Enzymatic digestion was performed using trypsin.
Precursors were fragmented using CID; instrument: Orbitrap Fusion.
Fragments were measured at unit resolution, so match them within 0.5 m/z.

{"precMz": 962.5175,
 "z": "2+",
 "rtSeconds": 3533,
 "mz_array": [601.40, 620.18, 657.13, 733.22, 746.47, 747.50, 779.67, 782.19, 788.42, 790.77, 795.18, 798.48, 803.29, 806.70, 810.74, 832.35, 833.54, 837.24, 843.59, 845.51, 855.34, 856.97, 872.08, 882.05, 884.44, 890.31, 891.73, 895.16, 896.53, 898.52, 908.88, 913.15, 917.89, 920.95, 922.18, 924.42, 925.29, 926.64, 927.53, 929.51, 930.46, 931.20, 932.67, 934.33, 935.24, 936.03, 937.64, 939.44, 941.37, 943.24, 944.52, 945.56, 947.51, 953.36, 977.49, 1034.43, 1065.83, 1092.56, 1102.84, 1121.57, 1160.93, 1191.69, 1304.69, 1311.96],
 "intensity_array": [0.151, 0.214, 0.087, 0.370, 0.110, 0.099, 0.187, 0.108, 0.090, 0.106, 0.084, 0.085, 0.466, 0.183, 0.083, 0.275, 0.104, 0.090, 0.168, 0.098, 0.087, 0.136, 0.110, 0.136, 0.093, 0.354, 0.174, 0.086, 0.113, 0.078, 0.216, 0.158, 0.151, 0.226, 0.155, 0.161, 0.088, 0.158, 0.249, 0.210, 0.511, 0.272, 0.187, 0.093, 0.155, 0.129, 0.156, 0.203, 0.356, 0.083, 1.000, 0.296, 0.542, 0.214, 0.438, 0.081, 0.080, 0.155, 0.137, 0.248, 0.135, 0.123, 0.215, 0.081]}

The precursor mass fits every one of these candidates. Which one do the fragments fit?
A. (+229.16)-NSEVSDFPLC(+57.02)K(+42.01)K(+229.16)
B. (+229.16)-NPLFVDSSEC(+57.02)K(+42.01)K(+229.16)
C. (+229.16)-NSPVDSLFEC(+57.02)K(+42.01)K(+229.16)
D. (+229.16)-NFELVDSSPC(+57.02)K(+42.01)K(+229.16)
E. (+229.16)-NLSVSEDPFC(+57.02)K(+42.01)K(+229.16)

(+229.16)-NFELVDSSPC(+57.02)K(+42.01)K(+229.16), choice D.

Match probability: 99%
Assigned peaks: 620.18 -> b(3) | 733.22 -> b(4) | 803.29 -> y(4) | 832.35 -> b(5) | 833.54 -> b(5)+i | 890.31 -> y(5) | 930.46 -> b(6)-NH3 | 947.51 -> b(6) | 953.36 -> prec-H2O^2 | 977.49 -> y(6) | 1034.43 -> b(7) | 1092.56 -> y(7) | 1121.57 -> b(8) | 1191.69 -> y(8) | 1304.69 -> y(9)